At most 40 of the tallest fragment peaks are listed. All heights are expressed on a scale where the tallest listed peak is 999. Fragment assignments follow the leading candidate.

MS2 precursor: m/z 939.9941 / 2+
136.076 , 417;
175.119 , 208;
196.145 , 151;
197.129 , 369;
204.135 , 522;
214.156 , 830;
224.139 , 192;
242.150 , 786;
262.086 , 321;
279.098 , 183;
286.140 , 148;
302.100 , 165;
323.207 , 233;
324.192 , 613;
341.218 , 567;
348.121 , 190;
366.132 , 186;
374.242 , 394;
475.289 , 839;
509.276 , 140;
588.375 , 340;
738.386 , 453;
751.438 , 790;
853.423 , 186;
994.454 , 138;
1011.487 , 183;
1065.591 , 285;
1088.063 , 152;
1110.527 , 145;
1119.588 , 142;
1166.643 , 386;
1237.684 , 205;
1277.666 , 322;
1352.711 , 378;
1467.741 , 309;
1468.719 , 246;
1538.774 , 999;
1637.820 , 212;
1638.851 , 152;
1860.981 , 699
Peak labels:
204.135 → y2
374.242 → y4
475.289 → y5
588.375 → y6
751.438 → y7
1065.591 → y10
1166.643 → y11
1237.684 → y12
1352.711 → y13
1467.741 → y14
1538.774 → y15
242.150 → b2
341.218 → b3
224.139 → b2-H2O
323.207 → b3-H2O
324.192 → b3-NH3
509.276 → b5-H2O
1011.487 → b10-H2O
214.156 → a2
286.140 → int VAD
302.100 → int ADD
136.076 → immonium Y
Best hit: QLVADDATNTVYITGIGK
Assignment confidence: very strong
Formula: C82H135N21O29
Intensity explained: 69%
Bonds covered: 12 of 17
Protein's organism: Enterobacter cloacae

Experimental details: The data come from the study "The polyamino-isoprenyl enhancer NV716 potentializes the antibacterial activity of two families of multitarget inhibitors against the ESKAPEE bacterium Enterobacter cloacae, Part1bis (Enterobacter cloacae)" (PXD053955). Sample source (organism): Enterobacter cloacae. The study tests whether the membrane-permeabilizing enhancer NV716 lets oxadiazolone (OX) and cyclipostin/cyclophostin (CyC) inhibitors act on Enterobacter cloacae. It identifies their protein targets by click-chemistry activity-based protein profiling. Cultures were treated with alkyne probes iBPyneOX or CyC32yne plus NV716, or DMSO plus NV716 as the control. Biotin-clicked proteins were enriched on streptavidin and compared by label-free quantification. Experimental condition: strain: ATCC 23355; material: cell lysate; extract: streptavidin enrichment of click-labelled proteins. Proteins were cut into peptides with trypsin. Instrument: Q Exactive Plus. Fragment peaks have been charge-reduced to 1+ wherever their charge could be determined.